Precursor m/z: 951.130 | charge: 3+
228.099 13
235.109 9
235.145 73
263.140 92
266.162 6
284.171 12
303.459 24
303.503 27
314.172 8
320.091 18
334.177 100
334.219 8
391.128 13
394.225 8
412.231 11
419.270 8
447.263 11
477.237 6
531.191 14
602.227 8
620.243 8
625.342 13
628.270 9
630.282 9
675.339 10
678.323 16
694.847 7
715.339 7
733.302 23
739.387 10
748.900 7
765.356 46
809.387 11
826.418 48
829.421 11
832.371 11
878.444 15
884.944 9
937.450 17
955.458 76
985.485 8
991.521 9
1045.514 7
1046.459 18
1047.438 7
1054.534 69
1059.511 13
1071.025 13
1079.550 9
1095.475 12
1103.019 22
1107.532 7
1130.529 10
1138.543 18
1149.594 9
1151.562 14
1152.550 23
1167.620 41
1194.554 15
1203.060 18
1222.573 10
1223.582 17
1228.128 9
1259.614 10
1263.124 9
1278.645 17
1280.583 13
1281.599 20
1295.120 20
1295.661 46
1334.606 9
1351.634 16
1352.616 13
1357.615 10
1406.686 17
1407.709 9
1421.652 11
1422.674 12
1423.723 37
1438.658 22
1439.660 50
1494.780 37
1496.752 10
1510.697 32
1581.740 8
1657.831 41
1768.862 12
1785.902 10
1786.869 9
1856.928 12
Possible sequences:
- VYAIEASNM[Oxidation]AQYAQQLVESNNVQHK, 99%
PTMs: oxidation on M9; Theoretical neutral mass: 2850.3607 Da; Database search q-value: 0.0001; Measured neutral mass: 2850.368 Da; Order not shown by the fragments: V1-Y2, N8-M9, N21-V22, H24-K25
Fragment assignments: b3 (334.18), b2 (263.14), y8 (955.46), a2 (235.15), y9 (1054.53), y7 (826.42), y11 (1295.66), y10 (1167.62), y14 (1657.83), y13 (1494.78), y12 (1423.72), y19^2 (1103.02), y23^2 (1295.12), y21^2 (1203.06), y20^2 (1138.54), y11-NH3 (1278.65), y8-H2O (937.45), y12-NH3 (1406.69), b11 (1194.55), y19-CH4SO^2 (1071.03), y5 (625.34), y18^2 (1059.51), y16 (1856.93), y2 (284.17), y15-NH3 (1768.86), b4 (447.26), y7-NH3 (809.39), y3 (412.23), y14^2 (829.42), b12 (1357.62), y6 (739.39), y15 (1785.90), y22^2 (1259.61), y10-H2O (1149.59), y23-CH4SO^2 (1263.12), y15-NH3^2 (884.94), internal YA (235.11), internal AIE (314.17), a4 (419.27), internal YAIE (477.24), y2-H2O (266.16)

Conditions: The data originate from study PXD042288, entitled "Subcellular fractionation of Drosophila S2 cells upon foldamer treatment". The specimen is from Drosophila melanogaster. The study examines how synthetic foldamers that mimic double-stranded DNA affect the chromatin-bound proteome, with a focus on interference with the origin recognition complex. Drosophila cells were grown with 10 µM foldamer or without foldamer for 48 h, then separated into subcellular fractions for proteomic comparison. The peptides come from proteins digested with trypsin. Data were collected with HCD fragmentation on Q Exactive HF.